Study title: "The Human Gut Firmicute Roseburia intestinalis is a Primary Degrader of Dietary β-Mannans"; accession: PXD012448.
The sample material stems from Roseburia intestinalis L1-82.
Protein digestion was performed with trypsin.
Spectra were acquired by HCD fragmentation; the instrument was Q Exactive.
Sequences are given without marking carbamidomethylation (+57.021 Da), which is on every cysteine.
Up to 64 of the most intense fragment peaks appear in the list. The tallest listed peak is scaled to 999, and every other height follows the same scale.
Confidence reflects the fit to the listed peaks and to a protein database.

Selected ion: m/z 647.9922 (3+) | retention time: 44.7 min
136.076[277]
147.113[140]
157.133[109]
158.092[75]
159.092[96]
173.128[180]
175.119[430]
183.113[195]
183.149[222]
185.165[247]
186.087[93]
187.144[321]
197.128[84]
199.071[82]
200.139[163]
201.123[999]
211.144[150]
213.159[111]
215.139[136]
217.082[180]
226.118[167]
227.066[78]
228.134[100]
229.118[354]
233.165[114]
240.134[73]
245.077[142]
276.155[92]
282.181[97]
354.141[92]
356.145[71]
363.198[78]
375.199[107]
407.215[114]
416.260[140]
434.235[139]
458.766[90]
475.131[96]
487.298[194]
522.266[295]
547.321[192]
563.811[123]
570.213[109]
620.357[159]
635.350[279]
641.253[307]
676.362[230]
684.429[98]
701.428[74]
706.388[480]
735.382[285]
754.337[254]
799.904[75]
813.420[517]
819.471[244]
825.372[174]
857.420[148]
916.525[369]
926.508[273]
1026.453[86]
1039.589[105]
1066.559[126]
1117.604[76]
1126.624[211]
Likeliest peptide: TDHTDAIANSPLALFAER
Estimated confidence: high, 99%
Competing matches: n/a
Mods: none; Elemental formula: C84H132N24O29; Monoisotopic mass: 1940.9592 Da; Mass error: -2.3 ppm; Cleavages seen: 13 of 17; Measured neutral mass: 1940.955 Da; Order not fixed by the main ion series: T1-D2, T4-D5, N9-S10, A16-E17
Ions assigned:
175.12	y1
375.20	y3
522.27	y4
635.35	y5
706.39	y6
819.47	y7
916.53	y8
458.77	y8^2
1117.60	y10
217.08	b2
354.14	b3
570.21	b5
641.25	b6
754.34	b7
825.37	b8
1026.45	b10
158.09	y1-NH3
199.07	b2-H2O
282.18	internal PLA